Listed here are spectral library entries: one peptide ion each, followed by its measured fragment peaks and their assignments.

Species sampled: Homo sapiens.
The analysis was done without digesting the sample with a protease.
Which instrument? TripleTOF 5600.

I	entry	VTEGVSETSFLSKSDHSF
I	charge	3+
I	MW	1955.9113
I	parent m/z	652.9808
Peak m/z	INTENSITY	assignment
120.080	2252	imm. F
129.103	1431
173.125	3559	a2
183.108	2228	b2-H2O
201.121	4372	b2
203.102	1750	TE-CO internal
217.083	2023	SE internal
231.097	2209	TE internal
255.204	2137
288.119	2280	TEG internal
390.169	1581	y3
720.331	1991	y6
736.332	4436	y13^2+
807.364	6450	y7
814.394	4868	y15^2+
878.898	4943	y16^2+
878.936	2978
920.429	2780	y17-H2O^2+
920.460	3928	y8
920.478	1843
1067.516	2318	y9
1067.548	1892
1154.559	4377	y10
1154.592	1615
1255.580	2524
1255.604	4345	y11
1255.631	2467
1471.679	7206	y13
1471.713	3574
1570.744	1831	y14
1627.745	5429	y15
1627.829	2593
1738.803	3147	y16-H2O
1738.842	1822
1756.830	9999	y16
1756.897	3374
1856.850	4782
1856.886	3964
1956.882	3069
1956.969	4353
Confidence: 99%

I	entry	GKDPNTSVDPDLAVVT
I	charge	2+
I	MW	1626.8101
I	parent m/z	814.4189
Peak m/z	INTENSITY	assignment
213.086	9999
219.134	9462	y2
301.148	4191	b3
313.148	4572	PNT internal
326.173	5180	PDL internal
328.113	6967	DPD internal
397.202	6118	PDLA internal
441.202	3549	DPDL internal
512.239	7753	b5
596.262	4370	b6-NH3
611.300	6420	b12-H2O^2+
611.314	4377
613.301	4299	b6
614.272	4809	PNTSVD internal
614.288	3903
655.830	3911	b13^2+
696.341	4155	b14-H2O^2+
696.355	4348
705.364	5375	b14^2+
799.392	4167	b8
799.409	3757
914.410	7304
914.426	4943	b9
914.439	5356
1126.482	3557
1126.506	4282	b11
1126.521	5180
1221.605	4087	b12-H2O
1292.598	6459	b13-H2O
1292.632	8310
1310.618	6474	b13
1310.634	7885
1310.646	5073	y13-NH3
1310.660	8857
1310.678	4724
1409.665	5585
1409.691	4511	b14
1409.702	7890
1409.720	7436
1409.732	6147
Confidence: 99%

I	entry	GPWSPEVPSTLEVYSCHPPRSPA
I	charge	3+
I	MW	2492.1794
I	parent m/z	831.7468
Peak m/z	INTENSITY	assignment
127.086	1976	a2
155.082	2054	b2
159.090	2383	imm. W
194.092	1227
199.106	1415	PE-CO internal
227.102	3908	PE internal
268.125	1144
313.169	1390	a3
314.137	2010	SPE internal
326.175	1573	PEV internal
341.160	2619	b3
410.178	1218	b4-H2O
428.193	2553	b4
428.205	1745
527.260	1396
527.290	1230	y5
607.323	1059	y6-NH3
624.343	7206	y6
624.359	6415
761.415	1265	y7
870.911	2138	y16^2+
951.461	2196	y9
1077.051	1047	y20^2+
1114.514	4155	y10
1114.541	2737
1114.559	1622
1213.586	2817	y11
1342.653	1876	y12
1342.675	1516
1455.734	1514	y13
1740.863	5795	y16
1740.892	3073
1838.925	1030
2065.022	9999
2065.133	1031
2065.996	5410	y19
2152.045	2990
2152.133	1072
2492.207	3139
2493.257	1632
Confidence: 99%